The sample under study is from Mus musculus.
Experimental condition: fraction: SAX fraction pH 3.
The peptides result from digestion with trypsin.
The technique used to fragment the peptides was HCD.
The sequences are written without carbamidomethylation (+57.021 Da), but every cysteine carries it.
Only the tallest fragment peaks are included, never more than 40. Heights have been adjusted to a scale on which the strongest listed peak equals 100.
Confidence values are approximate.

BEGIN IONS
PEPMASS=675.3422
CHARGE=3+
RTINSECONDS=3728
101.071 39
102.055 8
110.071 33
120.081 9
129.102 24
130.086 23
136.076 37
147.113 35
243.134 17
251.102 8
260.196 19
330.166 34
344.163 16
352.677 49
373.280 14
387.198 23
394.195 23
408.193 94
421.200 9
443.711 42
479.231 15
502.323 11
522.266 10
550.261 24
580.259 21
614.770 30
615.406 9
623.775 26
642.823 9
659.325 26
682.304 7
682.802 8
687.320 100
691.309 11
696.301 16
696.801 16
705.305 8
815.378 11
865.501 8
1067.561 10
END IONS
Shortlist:
- [Acetyl]-STRYHQAASDSYLELLK	near certain, 99%
Formula: C89H138N24O30 | Precursor error: +1.8 ppm | Explained intensity: 83% | Protein: Ankyrin repeat and SAM domain-containing protein 4B (Anks4b, Q8K3X6) | Protein positions: 2-18 | Taxon: Mus musculus | Neutral mass: 2023.005 Da
Annotation: 101.071 (immonium Q), 102.055 (a1), 110.071 (immonium H), 129.102 (y1-H2O), 130.086 (y1-NH3), 136.076 (immonium Y), 147.113 (y1), 243.134 (internal LE), 251.102 (internal SY), 260.196 (y2), 344.163 (b5++), 373.280 (y3), 387.198 (b3), 408.193 (b6++), 443.711 (b7++), 479.231 (b8++), 502.323 (y4), 522.266 (a4), 550.261 (b4), 580.259 (b10++), 614.770 (b11-H2O++), 615.406 (y5), 623.775 (b11++), 659.325 (a5), 687.320 (b5), 696.301 (b12-H2O++), 696.801 (b12-H2O++ M+1), 705.305 (b12++), 815.378 (b6), 865.501 (y7), 1067.561 (y9)